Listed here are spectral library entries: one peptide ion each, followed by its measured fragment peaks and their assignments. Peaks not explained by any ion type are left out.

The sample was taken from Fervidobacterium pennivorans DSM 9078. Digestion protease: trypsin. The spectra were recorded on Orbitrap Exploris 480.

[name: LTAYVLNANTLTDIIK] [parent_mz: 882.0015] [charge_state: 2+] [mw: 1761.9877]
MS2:
129.102 [353] y1-H2O,
136.076 [534] imm(Y),
147.112 [265] y1,
187.144 [183] a2,
197.128 [578] b2-H2O,
215.139 [345] b2,
268.166 [970] b3-H2O,
286.177 [245] b3,
336.155 [338] int(TAY),
421.243 [391] a4,
435.225 [239] int(TAYV),
449.240 [277] b4,
548.309 [195] b5,
589.359 [212] y5,
917.530 [353] y8,
988.567 [396] y9,
1102.608 [812] y10,
1215.691 [1000] y11,
1314.760 [392] y12
Confidence in the match: 99%

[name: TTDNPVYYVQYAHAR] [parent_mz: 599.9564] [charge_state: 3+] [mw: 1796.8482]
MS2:
136.076 [1000] imm(Y),
169.133 [642] int(PV-CO),
175.105 [534] a2,
185.092 [231] b2-H2O,
197.128 [387] int(PV),
203.102 [406] b2,
217.081 [99] int(TD),
228.134 [121] int(VQ),
230.077 [233] int(DN),
246.156 [150] y2,
299.137 [162] int(YY-CO),
300.117 [135] b3-H2O,
311.171 [91] int(NPV),
318.128 [88] b3,
327.131 [249] int(YY),
360.193 [209] int(PVY),
383.215 [229] y3,
422.724 [90] y7(2+),
426.199 [167] int(VYY),
432.172 [85] b4,
454.253 [314] y4,
523.254 [116] int(PVYY),
585.788 [173] y9(2+),
617.315 [620] y5,
683.849 [188] y11(2+),
728.345 [147] y6-NH3,
745.373 [891] y6,
844.442 [641] y7,
1007.504 [760] y8,
1170.567 [991] y9,
1269.636 [159] y10
Confidence in the match: 99%

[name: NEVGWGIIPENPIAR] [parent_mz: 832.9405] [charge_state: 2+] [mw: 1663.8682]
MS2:
175.119 [373] y1,
216.097 [141] a2,
244.091 [430] b2,
343.161 [185] b3,
622.323 [252] int(PENPIA),
796.430 [1000] y7,
909.516 [452] y8,
1079.618 [662] y10,
1265.694 [142] y11,
1322.721 [464] y12
Confidence in the match: 99%

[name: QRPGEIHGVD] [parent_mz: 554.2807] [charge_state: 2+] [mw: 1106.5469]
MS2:
268.141 [202] b2-NH3,
285.167 [157] b2,
311.180 [124] int(RPG),
409.717 [608] b7(2+),
427.195 [246] y4,
429.717 [170] b8-NH3(2+),
438.227 [1000] b8(2+),
487.763 [119] b9(2+),
545.276 [220] precursor-H2O(2+),
545.774 [221] precursor-H2O(2+) 13C,
568.284 [550] b5,
653.376 [177] a6,
681.368 [805] b6
Confidence in the match: 99%